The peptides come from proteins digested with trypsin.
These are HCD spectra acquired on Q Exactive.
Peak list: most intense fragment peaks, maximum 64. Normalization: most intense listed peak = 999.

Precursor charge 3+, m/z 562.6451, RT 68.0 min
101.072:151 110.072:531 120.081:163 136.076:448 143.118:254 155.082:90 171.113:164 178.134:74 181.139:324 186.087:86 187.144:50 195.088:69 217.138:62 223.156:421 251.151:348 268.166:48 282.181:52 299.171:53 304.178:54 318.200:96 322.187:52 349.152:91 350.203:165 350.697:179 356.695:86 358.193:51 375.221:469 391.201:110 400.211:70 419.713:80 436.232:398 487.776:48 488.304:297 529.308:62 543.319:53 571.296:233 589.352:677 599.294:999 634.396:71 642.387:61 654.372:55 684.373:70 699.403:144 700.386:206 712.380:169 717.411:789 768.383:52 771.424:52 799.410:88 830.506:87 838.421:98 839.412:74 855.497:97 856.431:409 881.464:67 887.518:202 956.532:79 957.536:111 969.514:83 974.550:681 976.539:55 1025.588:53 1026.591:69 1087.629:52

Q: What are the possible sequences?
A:
- HIANYISGIQTIGHR[Label:13C(6)] (0.99)

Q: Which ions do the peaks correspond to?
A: [(599.294, "b(5)"), (717.411, "y(6)"), (974.550, "y(9)"), (589.352, "y(5)"), (110.072, "immonium H"), (375.221, "y(3)"), (136.076, "immonium Y"), (223.156, "a(2)"), (856.431, "b(8)"), (436.232, "b(4)"), (251.151, "b(2)"), (181.139, "y(1)"), (488.304, "y(4)"), (143.118, "GI-28 internal"), (571.296, "a(5)"), (700.386, "y(6)-17"), (887.518, "y(8)"), (350.697, "y(6)-17^2"), (712.380, "b(6)"), (350.203, "y(6)-18^2"), (171.113, "GI internal"), (101.072, "immonium Q"), (699.403, "y(6)-18"), (391.201, "b(7)-18^2"), (838.421, "b(8)-18"), (318.200, "y(2)"), (349.152, "ANY internal"), (799.410, "b(7)"), (186.087, "AN internal"), (356.695, "b(6)^2"), (969.514, "b(9)"), (419.713, "b(8)-18^2"), (956.532, "y(9)-18"), (839.412, "b(8)-17"), (400.211, "b(7)^2"), (195.088, "GH internal"), (304.178, "b(3)-18"), (299.171, "IAN internal"), (1087.629, "y(10)"), (322.187, "b(3)"), (358.193, "y(3)-17"), (487.776, "y(9)^2")]

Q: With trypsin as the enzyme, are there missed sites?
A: None.

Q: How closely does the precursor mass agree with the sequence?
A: The error is +1.8 ppm, given a calculated m/z of 562.6441.